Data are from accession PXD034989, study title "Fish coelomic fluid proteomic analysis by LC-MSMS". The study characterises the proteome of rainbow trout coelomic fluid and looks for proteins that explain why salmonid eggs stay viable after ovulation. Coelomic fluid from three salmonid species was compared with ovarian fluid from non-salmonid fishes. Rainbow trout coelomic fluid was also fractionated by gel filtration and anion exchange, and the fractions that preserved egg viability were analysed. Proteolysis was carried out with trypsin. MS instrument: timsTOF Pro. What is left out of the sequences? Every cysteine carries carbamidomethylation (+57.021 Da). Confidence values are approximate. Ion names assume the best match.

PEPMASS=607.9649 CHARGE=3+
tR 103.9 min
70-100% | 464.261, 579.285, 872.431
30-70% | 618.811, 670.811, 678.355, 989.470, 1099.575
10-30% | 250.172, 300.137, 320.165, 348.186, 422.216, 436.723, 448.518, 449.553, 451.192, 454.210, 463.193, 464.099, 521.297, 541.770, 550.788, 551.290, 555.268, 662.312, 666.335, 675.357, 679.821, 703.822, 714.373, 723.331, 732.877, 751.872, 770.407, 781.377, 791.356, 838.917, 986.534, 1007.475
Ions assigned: internal-HNIG = 422.216; y8 2+ = 436.723; y4 = 464.261; y10-NH3 2+ = 541.770; y5 = 579.285; y11 2+ = 618.811; b12-H2O 2+ = 670.811; y12 2+ = 675.357; y6 = 678.355; b12 2+ = 679.821; b6 = 723.331; y13 2+ = 732.877; y14-H2O 2+ = 781.377; y8 = 872.431; b9-H2O = 989.470; b9 = 1007.475; y10 = 1099.575
Putative peptide: ELDDLHNIGHVDAAFR - 99%
Elemental formula: C79H120N24O26 | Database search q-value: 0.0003 | Source protein: Hemopexin (hpxb, A0A8D0ARE1) | Location: 94-109